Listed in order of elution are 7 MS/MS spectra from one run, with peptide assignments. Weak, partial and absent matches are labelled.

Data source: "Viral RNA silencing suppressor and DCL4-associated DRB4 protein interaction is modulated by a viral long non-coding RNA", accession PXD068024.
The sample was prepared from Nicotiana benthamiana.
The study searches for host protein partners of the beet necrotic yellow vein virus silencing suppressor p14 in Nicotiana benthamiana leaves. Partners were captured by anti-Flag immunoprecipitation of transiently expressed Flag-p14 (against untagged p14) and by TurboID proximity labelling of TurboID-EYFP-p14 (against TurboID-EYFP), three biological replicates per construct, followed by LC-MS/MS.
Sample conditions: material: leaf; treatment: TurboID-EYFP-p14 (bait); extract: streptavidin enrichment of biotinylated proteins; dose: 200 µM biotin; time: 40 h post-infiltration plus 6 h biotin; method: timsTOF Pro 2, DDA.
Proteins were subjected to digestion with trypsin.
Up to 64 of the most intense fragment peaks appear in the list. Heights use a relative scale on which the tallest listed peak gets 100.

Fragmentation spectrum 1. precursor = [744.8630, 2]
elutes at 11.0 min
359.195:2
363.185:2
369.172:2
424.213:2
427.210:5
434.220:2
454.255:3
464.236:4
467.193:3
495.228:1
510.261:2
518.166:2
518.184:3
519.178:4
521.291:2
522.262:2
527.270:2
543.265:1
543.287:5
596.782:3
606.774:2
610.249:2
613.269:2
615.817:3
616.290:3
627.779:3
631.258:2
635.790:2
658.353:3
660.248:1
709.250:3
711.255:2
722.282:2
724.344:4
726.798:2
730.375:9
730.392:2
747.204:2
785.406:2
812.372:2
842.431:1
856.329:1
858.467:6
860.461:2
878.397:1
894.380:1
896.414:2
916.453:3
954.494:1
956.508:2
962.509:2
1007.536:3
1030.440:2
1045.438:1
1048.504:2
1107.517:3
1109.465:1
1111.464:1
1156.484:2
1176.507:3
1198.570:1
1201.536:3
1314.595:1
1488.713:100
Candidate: SEDGELKPSEEIR - tentative, 55%
Fragment matches:
- y6, 730.375
- y7, 858.467
- b5, 518.166
- b6, 631.258
- b11, 1201.536
- b12, 1314.595
- y5-NH3, 616.290
- precursor, 1488.713

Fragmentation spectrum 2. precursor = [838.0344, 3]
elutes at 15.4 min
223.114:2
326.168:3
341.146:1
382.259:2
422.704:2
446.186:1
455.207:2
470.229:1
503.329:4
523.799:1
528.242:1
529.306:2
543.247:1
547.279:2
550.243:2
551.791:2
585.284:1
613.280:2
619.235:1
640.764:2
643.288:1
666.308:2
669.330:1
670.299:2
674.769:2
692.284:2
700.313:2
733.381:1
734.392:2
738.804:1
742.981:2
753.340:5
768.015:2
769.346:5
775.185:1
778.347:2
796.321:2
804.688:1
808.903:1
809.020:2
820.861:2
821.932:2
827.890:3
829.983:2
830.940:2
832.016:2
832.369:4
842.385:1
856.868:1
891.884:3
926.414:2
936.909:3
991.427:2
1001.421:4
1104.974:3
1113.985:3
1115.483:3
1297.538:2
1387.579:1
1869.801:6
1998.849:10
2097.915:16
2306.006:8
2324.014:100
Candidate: no peptide assigned

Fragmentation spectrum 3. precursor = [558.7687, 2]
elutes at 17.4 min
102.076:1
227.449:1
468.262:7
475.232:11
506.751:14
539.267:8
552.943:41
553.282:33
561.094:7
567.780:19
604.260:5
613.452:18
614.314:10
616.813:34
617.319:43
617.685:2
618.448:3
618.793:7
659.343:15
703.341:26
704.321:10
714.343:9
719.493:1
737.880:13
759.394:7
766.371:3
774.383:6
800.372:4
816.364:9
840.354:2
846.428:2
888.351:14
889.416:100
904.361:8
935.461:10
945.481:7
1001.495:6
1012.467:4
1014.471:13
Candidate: NIWVENADR - tentative, 55%
Fragment matches:
- y4, 475.232
- y5, 604.260
- y6, 703.341
- y7, 889.416

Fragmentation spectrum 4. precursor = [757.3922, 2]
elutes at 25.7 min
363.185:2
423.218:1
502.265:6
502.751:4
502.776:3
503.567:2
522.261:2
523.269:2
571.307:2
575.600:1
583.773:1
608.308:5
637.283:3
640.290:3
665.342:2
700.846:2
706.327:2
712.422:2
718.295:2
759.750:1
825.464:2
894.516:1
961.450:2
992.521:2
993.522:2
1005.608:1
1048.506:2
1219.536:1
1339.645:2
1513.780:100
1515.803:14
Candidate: LANPDPLRDFAER - good, 90%
Fragment matches:
- y4, 522.261
- y5, 637.283
- y8++, 502.265
- y11++, 665.342
- y12++, 700.846
- b6, 608.308
- b9, 992.521
- b12, 1339.645
- b9 iso1, 993.522

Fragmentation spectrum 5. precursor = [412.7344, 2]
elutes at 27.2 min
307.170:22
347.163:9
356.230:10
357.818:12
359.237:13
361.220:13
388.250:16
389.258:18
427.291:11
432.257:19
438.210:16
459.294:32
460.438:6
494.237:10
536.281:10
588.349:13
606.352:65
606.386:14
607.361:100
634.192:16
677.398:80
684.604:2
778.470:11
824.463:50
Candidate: FAFAGLAK - good, 95%
Fragment matches:
- y4, 388.250
- y5, 459.294
- y6, 606.352
- y7, 677.398
- b5, 494.237
- precursor, 824.463

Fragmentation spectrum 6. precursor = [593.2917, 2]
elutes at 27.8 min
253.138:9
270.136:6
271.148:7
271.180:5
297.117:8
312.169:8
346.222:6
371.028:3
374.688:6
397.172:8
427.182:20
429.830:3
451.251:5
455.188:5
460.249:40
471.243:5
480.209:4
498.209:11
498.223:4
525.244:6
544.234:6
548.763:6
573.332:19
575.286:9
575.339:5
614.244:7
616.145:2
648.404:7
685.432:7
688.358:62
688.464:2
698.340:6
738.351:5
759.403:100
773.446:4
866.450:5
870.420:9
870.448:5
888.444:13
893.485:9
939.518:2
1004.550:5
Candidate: unidentified

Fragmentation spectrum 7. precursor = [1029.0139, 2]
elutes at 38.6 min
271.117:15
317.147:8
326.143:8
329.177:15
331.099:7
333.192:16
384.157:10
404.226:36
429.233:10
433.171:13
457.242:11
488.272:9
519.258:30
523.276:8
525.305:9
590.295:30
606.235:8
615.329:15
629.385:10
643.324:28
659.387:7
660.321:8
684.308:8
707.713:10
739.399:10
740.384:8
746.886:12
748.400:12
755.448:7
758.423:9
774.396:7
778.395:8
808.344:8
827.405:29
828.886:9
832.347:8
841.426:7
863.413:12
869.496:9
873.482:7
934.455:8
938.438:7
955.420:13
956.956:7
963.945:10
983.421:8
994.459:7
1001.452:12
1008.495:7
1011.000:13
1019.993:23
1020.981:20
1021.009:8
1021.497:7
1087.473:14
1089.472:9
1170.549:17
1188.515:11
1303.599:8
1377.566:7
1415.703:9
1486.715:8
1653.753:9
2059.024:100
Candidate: no reliable match